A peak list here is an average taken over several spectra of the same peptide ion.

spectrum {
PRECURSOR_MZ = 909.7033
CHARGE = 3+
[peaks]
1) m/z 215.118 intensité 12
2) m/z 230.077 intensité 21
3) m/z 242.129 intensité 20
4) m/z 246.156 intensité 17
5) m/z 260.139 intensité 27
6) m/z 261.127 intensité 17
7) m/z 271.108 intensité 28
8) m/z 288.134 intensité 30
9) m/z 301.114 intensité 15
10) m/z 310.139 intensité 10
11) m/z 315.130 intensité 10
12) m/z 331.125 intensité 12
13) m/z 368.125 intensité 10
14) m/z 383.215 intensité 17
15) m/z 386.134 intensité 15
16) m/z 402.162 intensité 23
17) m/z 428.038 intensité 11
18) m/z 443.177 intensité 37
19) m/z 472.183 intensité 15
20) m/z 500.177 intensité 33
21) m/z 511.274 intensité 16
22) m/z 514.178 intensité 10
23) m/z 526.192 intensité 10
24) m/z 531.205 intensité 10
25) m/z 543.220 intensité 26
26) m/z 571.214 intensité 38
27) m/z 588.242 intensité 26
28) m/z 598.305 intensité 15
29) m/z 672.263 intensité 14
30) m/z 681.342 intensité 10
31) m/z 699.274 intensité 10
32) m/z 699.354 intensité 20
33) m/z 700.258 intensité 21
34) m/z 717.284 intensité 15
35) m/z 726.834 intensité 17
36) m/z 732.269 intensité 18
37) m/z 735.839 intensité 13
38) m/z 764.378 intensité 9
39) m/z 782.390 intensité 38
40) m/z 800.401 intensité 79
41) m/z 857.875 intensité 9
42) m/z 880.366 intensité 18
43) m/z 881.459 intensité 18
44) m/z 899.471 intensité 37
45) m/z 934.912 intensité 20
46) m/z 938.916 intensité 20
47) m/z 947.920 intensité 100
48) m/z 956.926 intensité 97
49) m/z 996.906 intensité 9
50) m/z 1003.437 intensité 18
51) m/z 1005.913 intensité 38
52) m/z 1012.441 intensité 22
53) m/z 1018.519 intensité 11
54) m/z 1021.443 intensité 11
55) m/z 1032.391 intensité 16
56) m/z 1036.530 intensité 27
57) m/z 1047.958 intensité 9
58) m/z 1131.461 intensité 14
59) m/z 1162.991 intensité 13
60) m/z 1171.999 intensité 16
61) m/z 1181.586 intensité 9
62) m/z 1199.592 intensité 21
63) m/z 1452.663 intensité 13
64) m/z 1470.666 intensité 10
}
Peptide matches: {"WTDNAEPTEDSS[Phospho]DYHVTTSQHAR": "55%", "WTDNAEPTEDS[Phospho]SDYHVTTSQHAR": "40%"}
The site of the modification is ambiguous.
Organism: Escherichia coli
Ions assigned for the leading candidate: {"DN internal": 230.077, "y2": 246.156, "a2": 260.139, "b2": 288.134, "DNA internal": 301.114, "NAE internal": 315.130, "TDN internal": 331.125, "y3": 383.215, "TDNA internal": 402.162, "PTED internal": 443.177, "b4-17": 500.177, "y4": 511.274, "b5-17": 571.214, "b5": 588.242, "y5": 598.305, "y6-18": 681.342, "b6-18": 699.274, "y6": 699.354, "b6-17": 700.258, "b6": 717.284, "y13-98(2+)": 735.839, "y7-18": 782.390, "y7": 800.401, "y15-98(2+)": 857.875, "y8-18": 881.459, "y8": 899.471, "y17-98(2+)": 956.926, "y17-18(2+)": 996.906, "y17(2+)": 1005.913, "y9-18": 1018.519, "y18-98(2+)": 1021.443, "y9": 1036.530, "y10-18": 1181.586, "y10": 1199.592, "y13-98": 1470.666}

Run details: Sampled organism(s): Escherichia coli. Fragmentation type: HCD.